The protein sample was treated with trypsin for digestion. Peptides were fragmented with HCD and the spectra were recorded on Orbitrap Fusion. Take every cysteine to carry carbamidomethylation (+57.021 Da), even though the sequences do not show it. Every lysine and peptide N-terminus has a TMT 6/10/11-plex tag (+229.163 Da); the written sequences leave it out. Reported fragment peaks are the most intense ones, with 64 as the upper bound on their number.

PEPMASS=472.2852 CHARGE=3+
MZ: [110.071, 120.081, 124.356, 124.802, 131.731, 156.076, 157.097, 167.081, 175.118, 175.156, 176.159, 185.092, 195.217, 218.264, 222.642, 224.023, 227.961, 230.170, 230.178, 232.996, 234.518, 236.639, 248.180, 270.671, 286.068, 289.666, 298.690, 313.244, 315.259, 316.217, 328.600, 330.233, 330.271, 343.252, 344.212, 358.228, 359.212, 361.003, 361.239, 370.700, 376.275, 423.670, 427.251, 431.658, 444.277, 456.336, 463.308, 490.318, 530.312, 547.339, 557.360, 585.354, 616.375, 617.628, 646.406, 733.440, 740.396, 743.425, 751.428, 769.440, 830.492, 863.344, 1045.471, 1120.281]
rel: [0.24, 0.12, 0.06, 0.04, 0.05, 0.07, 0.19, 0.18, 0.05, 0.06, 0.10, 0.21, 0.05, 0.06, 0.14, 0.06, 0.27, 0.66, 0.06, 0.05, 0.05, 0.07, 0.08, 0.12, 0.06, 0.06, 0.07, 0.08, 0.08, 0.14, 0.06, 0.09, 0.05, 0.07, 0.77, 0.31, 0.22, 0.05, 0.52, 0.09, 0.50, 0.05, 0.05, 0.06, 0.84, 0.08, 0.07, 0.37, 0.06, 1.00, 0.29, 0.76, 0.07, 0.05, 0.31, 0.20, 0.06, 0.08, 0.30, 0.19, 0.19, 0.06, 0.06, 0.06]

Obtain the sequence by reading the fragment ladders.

Neutral mass 1413.834 Da (precursor m/z 472.2852, 3+).

Reading the y ions from the C-terminus, with water plus a proton (19.018) as the start:
y1 376.275: +357.257 = K(+229.16)
y2 490.318: +114.043 = N
y3 547.339: +57.021 = G
y4 646.406: +99.067 = V
y5 733.440: +87.034 = S
y6 830.492: +97.052 = P
Subtracting the last y ion from MH+: 584.35 = a gap of unknown composition

b ions in order from the N-terminus, measured from a proton (1.007):
b1 344.212: +343.205 = N with the terminal +229.16
b3 585.354: +241.142 = possibly L/I + Q
b5 769.440: +184.086 = possibly P + S

Putting the steps together: N<gap 241.142>PSVGNK. This is not a full sequence.

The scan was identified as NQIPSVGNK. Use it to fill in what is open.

241.142: QI, 241.143 by calculation
Calculated mass 1413.835 Da; observed 1413.834 Da.

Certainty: 99%
Explained peaks: 376.275: y1, 490.318: y2, 547.339: y3, 646.406: y4, 733.440: y5, 830.492: y6, 344.212: b1, 585.354: b3, 769.440: b5, 530.312: y3-NH3, 751.428: b5-H2O, 316.217: a1, 444.277: a2, 557.360: a3, 157.097: VG internal, 167.081: PS-H2O internal, 185.092: PS internal, 230.170: whole tag